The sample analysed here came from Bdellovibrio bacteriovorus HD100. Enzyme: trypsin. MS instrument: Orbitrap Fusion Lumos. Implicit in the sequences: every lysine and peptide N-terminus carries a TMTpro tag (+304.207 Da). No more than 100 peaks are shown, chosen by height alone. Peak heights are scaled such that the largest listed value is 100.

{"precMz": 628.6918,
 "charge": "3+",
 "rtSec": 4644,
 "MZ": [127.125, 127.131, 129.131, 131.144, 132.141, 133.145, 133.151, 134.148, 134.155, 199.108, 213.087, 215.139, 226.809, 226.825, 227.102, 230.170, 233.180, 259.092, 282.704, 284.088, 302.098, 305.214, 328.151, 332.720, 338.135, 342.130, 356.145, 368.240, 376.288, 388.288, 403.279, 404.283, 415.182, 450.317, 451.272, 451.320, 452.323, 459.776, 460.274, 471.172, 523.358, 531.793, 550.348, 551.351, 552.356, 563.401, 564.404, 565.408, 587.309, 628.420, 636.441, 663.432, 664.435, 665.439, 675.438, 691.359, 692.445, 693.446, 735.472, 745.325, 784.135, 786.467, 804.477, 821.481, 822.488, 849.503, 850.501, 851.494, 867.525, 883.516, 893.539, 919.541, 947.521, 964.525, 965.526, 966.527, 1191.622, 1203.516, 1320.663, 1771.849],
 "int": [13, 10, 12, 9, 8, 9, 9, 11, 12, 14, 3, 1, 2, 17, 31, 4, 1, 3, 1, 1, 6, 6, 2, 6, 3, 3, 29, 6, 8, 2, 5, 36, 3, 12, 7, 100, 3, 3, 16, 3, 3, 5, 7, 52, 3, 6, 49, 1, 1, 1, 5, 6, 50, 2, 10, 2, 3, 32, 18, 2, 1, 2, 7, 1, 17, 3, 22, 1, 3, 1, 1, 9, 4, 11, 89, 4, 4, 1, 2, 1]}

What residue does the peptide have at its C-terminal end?
Lysine (K).

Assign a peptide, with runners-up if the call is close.
VFLADDPEEIK, 99%

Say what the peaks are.
451.320 y1+, 564.404 y2+, 282.704 y2++, 693.446 y3+, 822.488 y4+, 919.541 y5+, 460.274 y5++, 404.283 b1+, 551.351 b2+, 664.435 b3+, 735.472 b4+, 850.501 b5+, 965.526 b6+, 1191.622 b8+, 1320.663 b9+, 675.438 y3-H2O+, 804.477 y4-H2O+, 451.272 y5-H2O++, 947.521 b6-H2O+, 376.288 a1+, 523.358 a2+, 636.441 a3+, 199.108 int(PE-CO), 213.087 int(DP), 227.102 int(PE), 259.092 int(EE), 302.098 int(ADD), 338.135 int(PEE-H2O), 342.130 int(DPE), 356.145 int(PEE), 415.182 int(LADD), 471.172 int(DPEE), 305.214 intact tag, 127.125 tag reporter, 127.131 tag reporter, 129.131 tag reporter, 131.144 tag reporter, 132.141 tag reporter, 133.145 tag reporter, 133.151 tag reporter, 134.148 tag reporter, 134.155 tag reporter, 452.323 y1+ iso1, 552.356 b2+ iso1, 565.408 y2+ iso1, 665.439 b3+ iso1, 966.527 b6+ iso1

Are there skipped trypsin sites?
No site was missed.

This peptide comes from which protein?
Putative pseudouridylate synthase (Bd3264, Q6MIA3), residues 218 to 228.